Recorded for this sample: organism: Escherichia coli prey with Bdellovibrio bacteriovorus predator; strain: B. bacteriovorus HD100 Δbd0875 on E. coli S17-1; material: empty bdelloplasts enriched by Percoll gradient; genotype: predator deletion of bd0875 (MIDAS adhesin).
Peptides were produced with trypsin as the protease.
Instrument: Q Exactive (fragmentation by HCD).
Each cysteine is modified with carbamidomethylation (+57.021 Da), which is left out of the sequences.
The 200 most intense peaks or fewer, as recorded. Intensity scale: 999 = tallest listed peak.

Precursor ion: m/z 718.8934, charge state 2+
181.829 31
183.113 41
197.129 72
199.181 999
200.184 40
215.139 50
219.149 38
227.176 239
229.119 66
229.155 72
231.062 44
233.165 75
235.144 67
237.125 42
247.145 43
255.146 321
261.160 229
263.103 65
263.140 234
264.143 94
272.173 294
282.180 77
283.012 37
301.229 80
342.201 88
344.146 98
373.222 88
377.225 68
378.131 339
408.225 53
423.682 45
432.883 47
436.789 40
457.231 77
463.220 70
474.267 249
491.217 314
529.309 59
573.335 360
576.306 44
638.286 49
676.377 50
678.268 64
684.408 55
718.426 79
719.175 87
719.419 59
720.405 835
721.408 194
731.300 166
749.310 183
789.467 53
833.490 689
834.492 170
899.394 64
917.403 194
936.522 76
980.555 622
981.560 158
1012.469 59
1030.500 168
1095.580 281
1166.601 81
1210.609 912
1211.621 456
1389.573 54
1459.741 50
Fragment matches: 272.173 (y2), 373.222 (y3), 474.267 (y4), 573.335 (y5), 833.490 (y7), 980.555 (y8), 1095.580 (y9), 1210.609 (y10), 227.176 (b2), 342.201 (b3), 457.231 (b4), 255.146 (y2-NH3), 199.181 (a2), 219.149 (int FV-CO), 229.119 (int ID), 231.062 (int DD), 233.165 (int FL-CO), 247.145 (int FV), 261.160 (int FL), 263.103 (int DF), 344.146 (int IDD), 378.131 (int DDF), 408.225 (int FLF), 491.217 (int IDDF), 200.184 (a2+i), 834.492 (y7+i), 981.560 (y8+i), 1211.621 (y10+i)
Best hit: LIDDFLFVTTPR - 0.99
Mods: none
Calculated monoisotopic mass: 1435.7711 Da
Precursor mass error: +0.8 ppm
Intensity explained: 66%
Neutral mass: 1435.772 Da